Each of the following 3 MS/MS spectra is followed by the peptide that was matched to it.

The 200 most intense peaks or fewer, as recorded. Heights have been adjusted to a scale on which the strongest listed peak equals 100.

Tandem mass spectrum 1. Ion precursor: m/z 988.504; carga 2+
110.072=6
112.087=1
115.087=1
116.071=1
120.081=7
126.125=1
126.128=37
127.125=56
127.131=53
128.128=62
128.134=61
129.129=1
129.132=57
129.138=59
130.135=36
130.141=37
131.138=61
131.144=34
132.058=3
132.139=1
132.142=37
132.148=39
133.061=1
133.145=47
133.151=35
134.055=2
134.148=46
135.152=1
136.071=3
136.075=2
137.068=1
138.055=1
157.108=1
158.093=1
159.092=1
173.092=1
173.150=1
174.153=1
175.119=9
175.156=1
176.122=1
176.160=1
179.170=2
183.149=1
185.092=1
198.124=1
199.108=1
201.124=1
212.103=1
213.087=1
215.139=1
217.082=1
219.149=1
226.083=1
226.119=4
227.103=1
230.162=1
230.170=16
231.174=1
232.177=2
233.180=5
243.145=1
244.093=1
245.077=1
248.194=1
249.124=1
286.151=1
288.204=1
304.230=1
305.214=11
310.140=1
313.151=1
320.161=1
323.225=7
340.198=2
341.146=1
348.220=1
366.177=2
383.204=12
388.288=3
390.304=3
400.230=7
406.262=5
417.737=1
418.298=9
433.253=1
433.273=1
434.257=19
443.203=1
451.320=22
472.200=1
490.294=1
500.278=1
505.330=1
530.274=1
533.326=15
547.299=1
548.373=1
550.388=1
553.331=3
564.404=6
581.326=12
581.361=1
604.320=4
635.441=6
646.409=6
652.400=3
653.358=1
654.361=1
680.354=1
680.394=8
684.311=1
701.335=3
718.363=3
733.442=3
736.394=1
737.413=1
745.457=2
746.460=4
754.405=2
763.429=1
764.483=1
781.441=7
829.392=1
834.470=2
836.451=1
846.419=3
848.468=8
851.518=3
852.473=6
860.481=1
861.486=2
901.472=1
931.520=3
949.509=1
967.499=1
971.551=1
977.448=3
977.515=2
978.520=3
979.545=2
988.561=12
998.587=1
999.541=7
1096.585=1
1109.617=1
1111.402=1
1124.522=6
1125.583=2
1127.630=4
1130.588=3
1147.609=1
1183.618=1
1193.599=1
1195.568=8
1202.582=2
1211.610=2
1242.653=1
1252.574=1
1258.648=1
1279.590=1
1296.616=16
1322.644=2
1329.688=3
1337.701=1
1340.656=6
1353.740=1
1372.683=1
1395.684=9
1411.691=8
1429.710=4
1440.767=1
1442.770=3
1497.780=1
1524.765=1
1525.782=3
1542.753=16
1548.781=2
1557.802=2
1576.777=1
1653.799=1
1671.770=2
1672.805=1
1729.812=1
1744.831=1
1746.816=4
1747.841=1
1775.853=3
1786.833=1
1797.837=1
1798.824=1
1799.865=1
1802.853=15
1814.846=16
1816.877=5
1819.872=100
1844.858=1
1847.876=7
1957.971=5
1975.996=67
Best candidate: (tmtpro)-EFVTAFMQNGFPQR (secure, 99%)
Cleavages seen: 12 of 13
Fragment ions: 112.09 is immonium R-NH3, 120.08 is immonium F, 126.13 is tag reporter, 126.13 is tag reporter, 127.13 is tag reporter, 127.13 is tag reporter, 128.13 is tag reporter, 128.13 is tag reporter, 129.13 is tag reporter, 129.13 is tag reporter, 129.14 is tag reporter, 130.14 is tag reporter, 130.14 is tag reporter, 131.14 is tag reporter, 131.14 is tag reporter, 132.14 is tag reporter, 132.14 is tag reporter, 132.15 is tag reporter, 133.15 is tag reporter, 133.15 is tag reporter, 134.15 is tag reporter, 135.15 is tag reporter, 157.11 is y1-H2O, 158.09 is y1-NH3, 175.12 is y1, 176.12 is y1 13C, 286.15 is y2-NH3, 305.21 is tag ion, 320.16 is internal-TAF, 383.20 is y3-NH3, 400.23 is y3, 406.26 is a1, 434.26 is b1, 530.27 is y4-NH3, 547.30 is y4, 553.33 is a2, 581.33 is b2, 604.32 is y5, 652.40 is a3, 680.39 is b3, 701.34 is y6-NH3, 718.36 is y6, 763.43 is b4-H2O, 781.44 is b4, 829.39 is y7-NH3, 834.47 is b5-H2O, 846.42 is y7, 852.47 is b5, 971.55 is a6, 999.54 is b6, 1124.52 is y9, 1130.59 is b7, 1195.57 is y10, 1258.65 is b8, 1279.59 is y11-NH3, 1296.62 is y11, 1372.68 is b9, 1395.68 is y12, 1411.69 is b10-H2O, 1429.71 is b10, 1542.75 is y13, 1548.78 is a11, 1576.78 is b11, 1976.00 is precursor

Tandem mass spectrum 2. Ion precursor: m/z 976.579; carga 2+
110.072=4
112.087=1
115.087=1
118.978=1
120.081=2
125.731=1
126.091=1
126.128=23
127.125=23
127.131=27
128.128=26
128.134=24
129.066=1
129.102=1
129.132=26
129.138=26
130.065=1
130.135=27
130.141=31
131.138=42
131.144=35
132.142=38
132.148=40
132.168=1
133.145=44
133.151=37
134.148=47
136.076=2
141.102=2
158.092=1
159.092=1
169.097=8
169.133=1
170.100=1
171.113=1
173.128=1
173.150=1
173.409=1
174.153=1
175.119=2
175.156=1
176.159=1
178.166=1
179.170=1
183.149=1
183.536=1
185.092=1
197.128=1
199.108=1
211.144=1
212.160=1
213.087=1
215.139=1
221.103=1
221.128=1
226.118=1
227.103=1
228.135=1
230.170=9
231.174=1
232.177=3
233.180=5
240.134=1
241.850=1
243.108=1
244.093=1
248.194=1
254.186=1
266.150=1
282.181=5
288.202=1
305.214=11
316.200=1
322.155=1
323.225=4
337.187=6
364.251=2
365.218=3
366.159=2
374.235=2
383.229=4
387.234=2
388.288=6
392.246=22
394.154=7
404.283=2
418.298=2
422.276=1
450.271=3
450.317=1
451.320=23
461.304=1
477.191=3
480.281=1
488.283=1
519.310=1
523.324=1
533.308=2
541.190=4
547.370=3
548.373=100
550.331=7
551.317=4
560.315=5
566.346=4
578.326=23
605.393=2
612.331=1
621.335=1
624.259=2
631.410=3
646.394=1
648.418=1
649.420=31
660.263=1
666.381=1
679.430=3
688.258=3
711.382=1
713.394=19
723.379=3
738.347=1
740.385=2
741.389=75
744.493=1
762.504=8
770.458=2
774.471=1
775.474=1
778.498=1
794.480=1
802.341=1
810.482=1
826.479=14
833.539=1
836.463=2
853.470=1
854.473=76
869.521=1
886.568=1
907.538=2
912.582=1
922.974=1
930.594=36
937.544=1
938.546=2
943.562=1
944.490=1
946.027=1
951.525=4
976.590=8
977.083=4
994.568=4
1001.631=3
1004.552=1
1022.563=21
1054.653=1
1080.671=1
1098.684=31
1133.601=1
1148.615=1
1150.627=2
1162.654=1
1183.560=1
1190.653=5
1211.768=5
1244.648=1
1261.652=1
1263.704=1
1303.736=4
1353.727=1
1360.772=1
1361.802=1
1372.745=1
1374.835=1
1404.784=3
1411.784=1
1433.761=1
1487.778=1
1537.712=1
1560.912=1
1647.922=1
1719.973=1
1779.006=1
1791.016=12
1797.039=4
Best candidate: (tmtpro)-SWYLPAPAITPK(tmtpro) (secure, 99%)
Cleavages seen: 11 of 11
Fragment ions: 126.13 is tag reporter, 127.13 is tag reporter, 127.13 is tag reporter, 128.13 is tag reporter, 128.13 is tag reporter, 129.13 is tag reporter, 129.14 is tag reporter, 130.14 is tag reporter, 130.14 is tag reporter, 131.14 is tag reporter, 131.14 is tag reporter, 132.14 is tag reporter, 132.15 is tag reporter, 133.15 is tag reporter, 133.15 is tag reporter, 134.15 is tag reporter, 136.08 is immonium Y, 141.10 is internal-PA-CO, 159.09 is immonium W, 169.10 is internal-PA, 170.10 is internal-PA 13C, 171.11 is internal-TP-CO, 183.15 is internal-LP-CO, 197.13 is internal-IT-H2O, 199.11 is internal-TP, 211.14 is internal-LP, 215.14 is internal-IT, 240.13 is internal-APA, 266.15 is internal-PAP, 282.18 is internal-LPA, 305.21 is tag ion, 337.19 is internal-PAPA, 364.25 is a1, 383.23 is internal-PAIT, 392.25 is b1, 450.27 is internal-PAPAI, 451.32 is y1, 480.28 is internal-PAITP, 548.37 is y2, 550.33 is a2, 551.32 is internal-PAPAIT, 560.32 is b2-H2O, 578.33 is b2, 631.41 is y3-H2O, 649.42 is y3, 713.39 is a3, 723.38 is b3-H2O, 741.39 is b3, 744.49 is y4-H2O, 762.50 is y4, 826.48 is a4, 833.54 is y5, 836.46 is b4-H2O, 854.47 is b4, 912.58 is y6-H2O, 930.59 is y6, 951.53 is b5, 994.57 is a6, 1001.63 is y7, 1004.55 is b6-H2O, 1022.56 is b6, 1080.67 is y8-H2O, 1098.68 is y8, 1162.65 is a8, 1190.65 is b8, 1211.77 is y9, 1303.74 is b9, 1374.84 is y10, 1404.78 is b10, 1560.91 is y11

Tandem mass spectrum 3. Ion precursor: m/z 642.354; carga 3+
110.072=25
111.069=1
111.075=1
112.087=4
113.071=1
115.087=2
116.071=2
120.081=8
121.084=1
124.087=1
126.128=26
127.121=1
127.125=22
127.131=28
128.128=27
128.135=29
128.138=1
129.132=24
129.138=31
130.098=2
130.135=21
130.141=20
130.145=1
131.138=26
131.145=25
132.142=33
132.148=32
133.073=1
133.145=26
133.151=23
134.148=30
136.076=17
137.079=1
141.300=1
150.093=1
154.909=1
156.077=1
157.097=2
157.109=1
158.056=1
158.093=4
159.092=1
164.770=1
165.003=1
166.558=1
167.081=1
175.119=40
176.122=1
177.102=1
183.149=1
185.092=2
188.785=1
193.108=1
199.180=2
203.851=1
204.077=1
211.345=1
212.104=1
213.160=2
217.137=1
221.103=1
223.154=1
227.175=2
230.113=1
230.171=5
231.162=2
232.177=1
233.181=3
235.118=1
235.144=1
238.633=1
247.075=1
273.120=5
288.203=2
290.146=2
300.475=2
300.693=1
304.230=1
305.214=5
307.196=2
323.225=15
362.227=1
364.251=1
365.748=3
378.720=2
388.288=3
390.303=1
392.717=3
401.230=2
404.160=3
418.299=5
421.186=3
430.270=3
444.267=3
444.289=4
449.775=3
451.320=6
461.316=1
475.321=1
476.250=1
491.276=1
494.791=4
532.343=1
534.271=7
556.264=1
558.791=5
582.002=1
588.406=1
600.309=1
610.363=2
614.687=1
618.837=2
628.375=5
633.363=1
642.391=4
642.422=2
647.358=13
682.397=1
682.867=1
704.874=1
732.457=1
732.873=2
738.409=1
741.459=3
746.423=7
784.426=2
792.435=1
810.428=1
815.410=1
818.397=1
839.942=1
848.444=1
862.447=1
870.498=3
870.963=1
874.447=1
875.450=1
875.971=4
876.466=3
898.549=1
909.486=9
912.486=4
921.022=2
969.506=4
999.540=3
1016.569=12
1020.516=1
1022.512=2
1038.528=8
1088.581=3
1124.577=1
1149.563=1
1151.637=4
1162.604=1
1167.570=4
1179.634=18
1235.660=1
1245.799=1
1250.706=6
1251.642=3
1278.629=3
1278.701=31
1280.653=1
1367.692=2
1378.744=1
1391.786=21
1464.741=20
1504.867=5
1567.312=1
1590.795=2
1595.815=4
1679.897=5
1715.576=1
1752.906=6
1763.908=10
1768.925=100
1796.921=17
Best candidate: (tmtpro)-RPSLEEYVLLMDR (secure, 99%)
Cleavages seen: 12 of 12
Fragment ions: 112.09 is immonium R-NH3, 126.13 is tag reporter, 127.12 is tag reporter, 127.13 is tag reporter, 127.13 is tag reporter, 128.13 is tag reporter, 128.14 is tag reporter, 128.14 is tag reporter, 129.13 is tag reporter, 129.14 is tag reporter, 130.14 is tag reporter, 130.14 is tag reporter, 130.15 is tag reporter, 131.14 is tag reporter, 131.15 is tag reporter, 132.14 is tag reporter, 132.15 is tag reporter, 133.15 is tag reporter, 133.15 is tag reporter, 134.15 is tag reporter, 136.08 is immonium Y, 137.08 is immonium Y 13C, 157.10 is internal-PS-CO, 157.11 is y1-H2O, 158.09 is y1-NH3, 167.08 is internal-PS-H2O, 175.12 is y1, 176.12 is y1 13C, 185.09 is internal-PS, 199.18 is internal-LL-CO, 213.16 is internal-VL, 227.18 is internal-LL, 231.16 is b1 2+, 247.08 is internal-MD, 273.12 is y2-NH3, 290.15 is y2, 305.21 is tag ion, 404.16 is y3-NH3, 421.19 is y3, 444.27 is b5 2+, 461.32 is b1, 534.27 is y4, 556.26 is internal-PSLEE, 628.38 is b3-NH3, 647.36 is y5, 732.87 is y12 2+, 741.46 is b4-NH3, 746.42 is y6, 870.50 is b5-NH3, 875.97 is b12 2+, 876.47 is b12 2+ 13C, 909.49 is y7, 999.54 is b6-NH3, 1016.57 is b6, 1020.52 is y8-H2O, 1038.53 is y8, 1149.56 is y9-H2O, 1151.64 is a7, 1162.60 is b7-NH3, 1167.57 is y9, 1179.63 is b7, 1250.71 is a8, 1278.70 is b8, 1280.65 is y10, 1367.69 is y11, 1391.79 is b9, 1464.74 is y12, 1504.87 is b10

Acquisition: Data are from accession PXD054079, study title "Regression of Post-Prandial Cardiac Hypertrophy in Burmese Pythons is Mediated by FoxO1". The sample was prepared from Python bivittatus. The study asks how post-prandial cardiac hypertrophy in Burmese pythons regresses during fasting after a meal. Python ventricular tissue from several feeding timepoints (2 pythons per timepoint, 2 preparations per ventricle) was profiled by TMT-based proteomics alongside transcriptomics, and FoxO1 function was tested in cultured cardiomyocytes treated with post-fed python plasma. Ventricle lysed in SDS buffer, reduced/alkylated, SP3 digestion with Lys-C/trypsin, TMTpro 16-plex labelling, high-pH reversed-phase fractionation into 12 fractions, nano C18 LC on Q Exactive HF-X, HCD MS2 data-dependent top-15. enzyme=trypsin. Run on Q Exactive HF-X. Note that fragments of known charge are reported as if singly charged.